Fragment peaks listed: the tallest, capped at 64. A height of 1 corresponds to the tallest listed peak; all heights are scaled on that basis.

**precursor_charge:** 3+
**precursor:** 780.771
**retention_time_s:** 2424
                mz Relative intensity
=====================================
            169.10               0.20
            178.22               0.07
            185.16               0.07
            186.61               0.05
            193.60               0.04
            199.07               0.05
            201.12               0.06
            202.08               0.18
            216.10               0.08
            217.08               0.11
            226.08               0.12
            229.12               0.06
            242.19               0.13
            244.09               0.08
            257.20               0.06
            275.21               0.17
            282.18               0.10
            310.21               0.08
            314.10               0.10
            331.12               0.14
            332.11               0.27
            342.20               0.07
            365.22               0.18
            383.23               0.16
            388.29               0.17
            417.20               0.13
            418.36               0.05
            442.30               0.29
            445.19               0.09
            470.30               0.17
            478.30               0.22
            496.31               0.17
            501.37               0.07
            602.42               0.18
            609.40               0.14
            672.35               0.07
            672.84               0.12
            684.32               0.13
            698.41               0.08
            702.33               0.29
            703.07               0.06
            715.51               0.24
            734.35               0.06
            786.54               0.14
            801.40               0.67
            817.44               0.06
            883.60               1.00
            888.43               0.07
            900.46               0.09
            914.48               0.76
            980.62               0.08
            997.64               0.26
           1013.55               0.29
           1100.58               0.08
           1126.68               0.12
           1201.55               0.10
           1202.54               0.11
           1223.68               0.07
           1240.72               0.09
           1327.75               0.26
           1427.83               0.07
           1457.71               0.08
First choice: TDDLKEVIVSNENPALTIIKK
Match probability: 99%
Not ruled out: nothing close
Modified residues: none; Molecular formula: C103H178N26O35; Calculated mass: 2339.2948 Da; Neutral mass: 2339.291 Da
Peak annotations: 169.10 is internal-PA, 199.07 is b2-H2O, 201.12 is internal-DL-CO, 202.08 is internal-SN, 216.10 is internal-NE-CO, 217.08 is b2, 226.08 is internal-NE-H2O, 229.12 is internal-DL, 242.19 is internal-LK, 244.09 is internal-NE, 257.20 is y2-H2O, 275.21 is y2, 282.18 is internal-PAL, 314.10 is b3-H2O, 331.12 is internal-SNE, 332.11 is b3, 342.20 is internal-EVI, 383.23 is internal-PALT, 388.29 is y3, 417.20 is a4, 442.30 is y8²⁺, 445.19 is b4, 470.30 is internal-LKEV, 496.31 is internal-PALTI, 501.37 is y4, 602.42 is y5, 609.40 is internal-PALTII, 684.32 is b6-H2O, 702.33 is b6, 715.51 is y6, 786.54 is y7, 801.40 is b7, 883.60 is y8, 914.48 is b8, 997.64 is y9, 1013.55 is b9, 1100.58 is b10, 1126.68 is y10, 1240.72 is y11, 1327.75 is y12, 1457.71 is b13

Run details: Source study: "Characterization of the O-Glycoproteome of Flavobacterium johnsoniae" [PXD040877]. Source species: Flavobacterium johnsoniae UW101. Conditions of this sample: strain: UW101; extract: SDS-PAGE gel bands, trypsin digest. Digest: trypsin. For these measurements the instrument was Orbitrap Fusion Lumos.